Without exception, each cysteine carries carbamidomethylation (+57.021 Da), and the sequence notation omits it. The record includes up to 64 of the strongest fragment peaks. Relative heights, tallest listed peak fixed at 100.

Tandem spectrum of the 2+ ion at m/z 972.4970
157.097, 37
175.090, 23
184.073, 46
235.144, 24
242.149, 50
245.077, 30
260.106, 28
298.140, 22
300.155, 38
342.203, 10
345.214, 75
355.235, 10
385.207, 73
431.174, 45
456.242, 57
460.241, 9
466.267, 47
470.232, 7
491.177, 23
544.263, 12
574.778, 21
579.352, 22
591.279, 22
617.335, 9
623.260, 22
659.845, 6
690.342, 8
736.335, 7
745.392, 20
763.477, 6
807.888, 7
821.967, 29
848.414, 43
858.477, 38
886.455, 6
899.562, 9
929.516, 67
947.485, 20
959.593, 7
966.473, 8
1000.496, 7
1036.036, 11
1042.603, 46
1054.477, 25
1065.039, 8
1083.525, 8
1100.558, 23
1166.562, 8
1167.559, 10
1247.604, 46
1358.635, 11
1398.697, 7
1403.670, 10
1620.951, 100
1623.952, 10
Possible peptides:
#1 (+43.01)-ILDALQGNEVGTVMDPTK - 90%
Calculated monoisotopic mass: 1942.9670 Da
Error: +6.4 ppm
Bond coverage: 10 of 17
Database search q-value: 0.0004
Precursor neutral mass: 1942.979 Da
Peak labels: y3 = 345.214, y4 = 460.241, y5 = 591.279, y6 = 690.342, y8 = 848.414, y9 = 947.485, y12 = 1247.604, b1 = 157.097, b3 = 385.207, b4 = 456.242, y13-NH3 = 1358.635, LDA internal = 300.155

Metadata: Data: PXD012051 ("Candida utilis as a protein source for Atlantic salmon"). Taxonomy: Salmo salar. Experimental condition: material: blood plasma. Cleavage enzyme: trypsin. Run on Q Exactive.